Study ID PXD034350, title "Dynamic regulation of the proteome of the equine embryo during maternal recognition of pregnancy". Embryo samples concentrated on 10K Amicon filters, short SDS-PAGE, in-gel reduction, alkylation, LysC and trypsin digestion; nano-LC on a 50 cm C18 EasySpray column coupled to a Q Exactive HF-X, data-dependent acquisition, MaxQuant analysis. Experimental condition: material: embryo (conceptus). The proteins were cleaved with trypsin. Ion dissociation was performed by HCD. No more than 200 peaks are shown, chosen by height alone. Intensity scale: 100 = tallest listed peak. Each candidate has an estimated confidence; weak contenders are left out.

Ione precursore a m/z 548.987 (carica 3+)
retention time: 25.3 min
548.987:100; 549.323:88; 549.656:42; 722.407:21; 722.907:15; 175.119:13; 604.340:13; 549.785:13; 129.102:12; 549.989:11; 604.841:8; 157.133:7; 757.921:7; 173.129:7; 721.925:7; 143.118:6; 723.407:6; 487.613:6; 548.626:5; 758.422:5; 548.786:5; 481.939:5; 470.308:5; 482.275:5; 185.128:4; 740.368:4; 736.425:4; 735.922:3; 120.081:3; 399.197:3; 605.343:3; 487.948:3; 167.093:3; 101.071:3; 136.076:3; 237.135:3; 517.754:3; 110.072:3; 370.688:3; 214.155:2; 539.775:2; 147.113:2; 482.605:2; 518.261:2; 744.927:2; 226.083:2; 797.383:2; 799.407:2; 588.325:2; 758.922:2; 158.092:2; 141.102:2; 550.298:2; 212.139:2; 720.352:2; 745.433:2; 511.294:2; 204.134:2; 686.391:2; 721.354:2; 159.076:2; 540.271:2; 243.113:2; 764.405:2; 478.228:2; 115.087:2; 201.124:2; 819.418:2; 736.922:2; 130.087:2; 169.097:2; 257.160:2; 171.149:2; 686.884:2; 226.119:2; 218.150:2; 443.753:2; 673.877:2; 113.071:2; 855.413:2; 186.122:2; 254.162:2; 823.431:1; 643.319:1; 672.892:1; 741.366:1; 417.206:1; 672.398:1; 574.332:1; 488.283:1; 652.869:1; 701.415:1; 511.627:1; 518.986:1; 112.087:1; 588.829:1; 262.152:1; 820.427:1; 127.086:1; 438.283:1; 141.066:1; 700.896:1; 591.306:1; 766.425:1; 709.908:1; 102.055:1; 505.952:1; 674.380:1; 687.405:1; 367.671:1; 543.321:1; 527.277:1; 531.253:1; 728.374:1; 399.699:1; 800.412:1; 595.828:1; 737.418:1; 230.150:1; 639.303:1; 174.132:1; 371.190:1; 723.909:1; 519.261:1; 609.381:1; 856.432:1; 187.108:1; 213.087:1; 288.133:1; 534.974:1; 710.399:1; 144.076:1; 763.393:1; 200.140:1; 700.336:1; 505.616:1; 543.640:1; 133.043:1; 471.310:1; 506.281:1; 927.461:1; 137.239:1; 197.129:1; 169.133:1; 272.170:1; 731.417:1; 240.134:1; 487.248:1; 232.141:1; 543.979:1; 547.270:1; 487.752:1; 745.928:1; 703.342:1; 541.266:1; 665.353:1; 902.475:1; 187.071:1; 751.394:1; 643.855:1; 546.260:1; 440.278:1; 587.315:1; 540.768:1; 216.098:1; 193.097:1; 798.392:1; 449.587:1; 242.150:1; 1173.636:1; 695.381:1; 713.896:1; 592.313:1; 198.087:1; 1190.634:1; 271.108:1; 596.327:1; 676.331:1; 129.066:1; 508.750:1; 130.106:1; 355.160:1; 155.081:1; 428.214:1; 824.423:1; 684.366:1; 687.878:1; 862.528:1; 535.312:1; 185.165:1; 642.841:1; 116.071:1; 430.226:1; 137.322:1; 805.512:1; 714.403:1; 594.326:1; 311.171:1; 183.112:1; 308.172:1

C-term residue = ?
R (arginine).

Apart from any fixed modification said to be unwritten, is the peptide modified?
Modified: yes (carbamidomethylation on C7).

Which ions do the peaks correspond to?
m/z 175.119: y1 +R
m/z 470.308: y4 +PVV
m/z 440.278: y8++
m/z 604.340: y11++ +PAC(cam)
m/z 487.613: y13+++ +PR
m/z 511.294: y14+++ +A
m/z 185.128: b2 +IA
m/z 438.283: b4 +PR
m/z 823.431: b8
m/z 588.325: b11++ +PVR
m/z 686.391: b13++ +PV
m/z 735.922: b14++ +V
m/z 158.092: y1-NH3
m/z 257.160: y2-NH3
m/z 609.381: y5-NH3
m/z 805.512: y7-NH3
m/z 862.528: y8-NH3
m/z 595.828: y11-NH3++
m/z 673.877: y12-NH3++
m/z 722.407: y13-NH3++
m/z 757.921: y14-NH3++
m/z 902.475: b9-H2O
m/z 157.133: a2
m/z 548.987: prec+++
m/z 639.303: int(PRPAC(cam)G)
m/z 112.087: imm R-NH3
m/z 133.043: imm C(cam)
m/z 471.310: y4 13C
m/z 487.948: y13+++ 13C
m/z 488.283: y13+++ 13C2
m/z 511.627: y14+++ 13C
m/z 549.323: prec+++ 13C
m/z 549.656: prec+++ 13C2
m/z 549.989: prec+++ 13C3
m/z 588.829: b11++ 13C
m/z 596.327: y11-NH3++ 13C
m/z 604.841: y11++ 13C
m/z 605.343: y11++ 13C2
m/z 674.380: y12-NH3++ 13C
m/z 722.907: y13-NH3++ 13C
m/z 723.407: y13-NH3++ 13C2
m/z 723.909: y13-NH3++ 13C3
m/z 736.425: b14++ 13C
m/z 736.922: b14++ 13C2
m/z 737.418: b14++ 13C3
m/z 758.422: y14-NH3++ 13C
m/z 758.922: y14-NH3++ 13C2

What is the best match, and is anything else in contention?
IAPRPAC(cam)GPVRPVVR - 99%